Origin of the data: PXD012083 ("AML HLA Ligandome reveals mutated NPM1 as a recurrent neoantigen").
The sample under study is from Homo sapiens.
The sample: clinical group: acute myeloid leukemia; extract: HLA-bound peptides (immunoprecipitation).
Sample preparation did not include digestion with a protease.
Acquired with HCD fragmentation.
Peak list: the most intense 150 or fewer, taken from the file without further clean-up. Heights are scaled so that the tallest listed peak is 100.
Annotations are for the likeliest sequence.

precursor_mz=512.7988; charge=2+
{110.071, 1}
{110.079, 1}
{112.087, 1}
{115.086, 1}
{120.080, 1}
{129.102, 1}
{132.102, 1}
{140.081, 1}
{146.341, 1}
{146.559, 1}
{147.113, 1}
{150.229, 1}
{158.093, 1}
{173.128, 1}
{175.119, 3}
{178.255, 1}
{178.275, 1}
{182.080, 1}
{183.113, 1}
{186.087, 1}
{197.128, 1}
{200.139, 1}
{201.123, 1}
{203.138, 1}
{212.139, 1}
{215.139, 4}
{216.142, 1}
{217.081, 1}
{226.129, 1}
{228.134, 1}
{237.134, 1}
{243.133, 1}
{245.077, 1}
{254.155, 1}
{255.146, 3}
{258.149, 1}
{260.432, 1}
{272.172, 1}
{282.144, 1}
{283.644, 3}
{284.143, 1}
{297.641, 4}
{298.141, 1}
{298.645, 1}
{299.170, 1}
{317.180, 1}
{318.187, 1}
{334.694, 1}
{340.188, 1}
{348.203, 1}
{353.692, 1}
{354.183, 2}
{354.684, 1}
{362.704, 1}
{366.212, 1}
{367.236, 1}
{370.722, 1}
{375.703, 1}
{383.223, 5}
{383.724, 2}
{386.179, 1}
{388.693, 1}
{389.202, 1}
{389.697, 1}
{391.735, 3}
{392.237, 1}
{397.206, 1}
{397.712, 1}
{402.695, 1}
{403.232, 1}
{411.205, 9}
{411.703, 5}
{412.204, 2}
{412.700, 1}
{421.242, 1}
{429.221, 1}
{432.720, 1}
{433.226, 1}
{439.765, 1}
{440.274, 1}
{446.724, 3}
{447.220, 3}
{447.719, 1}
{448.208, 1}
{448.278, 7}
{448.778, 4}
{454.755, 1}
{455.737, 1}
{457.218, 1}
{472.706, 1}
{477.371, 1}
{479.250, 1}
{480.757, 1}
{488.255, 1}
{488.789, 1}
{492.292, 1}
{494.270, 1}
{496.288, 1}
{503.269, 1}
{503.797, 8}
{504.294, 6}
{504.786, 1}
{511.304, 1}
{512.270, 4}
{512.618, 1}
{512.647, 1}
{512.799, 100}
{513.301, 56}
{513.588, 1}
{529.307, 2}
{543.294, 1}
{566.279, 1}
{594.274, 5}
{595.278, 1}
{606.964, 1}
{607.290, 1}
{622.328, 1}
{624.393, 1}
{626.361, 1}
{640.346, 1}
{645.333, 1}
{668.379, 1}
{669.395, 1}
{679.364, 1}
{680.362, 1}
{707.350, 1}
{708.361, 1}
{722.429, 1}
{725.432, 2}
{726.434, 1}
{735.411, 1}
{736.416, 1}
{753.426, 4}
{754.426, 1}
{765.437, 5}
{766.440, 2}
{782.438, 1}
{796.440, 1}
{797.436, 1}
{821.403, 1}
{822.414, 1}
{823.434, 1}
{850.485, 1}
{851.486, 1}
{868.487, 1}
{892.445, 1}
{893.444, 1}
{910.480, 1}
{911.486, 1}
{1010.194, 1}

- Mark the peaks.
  [(112.087, "imm R-NH3"), (158.093, "y1-NH3"), (173.128, "int(SI-CO)"), (175.119, "y1"), (183.113, "int(SI-H2O)"), (201.123, "int(SI)"), (215.139, "a2"), (216.142, "a2 M+1"), (228.134, "y4-NH3^2"), (243.133, "b2"), (255.146, "y2-NH3"), (272.172, "y2"), (334.694, "y6-NH3^2"), (340.188, "b3"), (383.223, "y7-NH3^2"), (383.724, "y7-NH3^2 M+1"), (391.735, "y7^2"), (392.237, "y7^2 M+1"), (439.765, "y8-NH3^2"), (448.278, "y8^2"), (448.778, "y8^2 M+1"), (496.288, "b4"), (503.797, "prec-H2O^2"), (504.294, "prec-H2O^2 M+1"), (512.799, "prec^2"), (513.301, "prec^2 M+1"), (529.307, "y5"), (622.328, "b6-H2O"), (640.346, "b6"), (668.379, "y6-NH3"), (725.432, "a7"), (726.434, "a7 M+1"), (735.411, "b7-H2O"), (736.416, "b7-H2O M+1"), (753.426, "b7"), (754.426, "b7 M+1"), (765.437, "y7-NH3"), (766.440, "y7-NH3 M+1"), (850.485, "b8"), (851.486, "b8 M+1")]

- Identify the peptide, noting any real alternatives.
  ELPRGSIPR
Conf.: almost certain
Other contenders: -

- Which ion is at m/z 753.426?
  The peak at m/z 753.426 comes from b7, that is, the first 7 residues (ELPRGSI), charge 1+.

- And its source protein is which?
  DNA replication licensing factor MCM6 (MCM6, Q14566), residues 214 to 222.

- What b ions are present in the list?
  b2, b3, b4, b6, b7 and b8.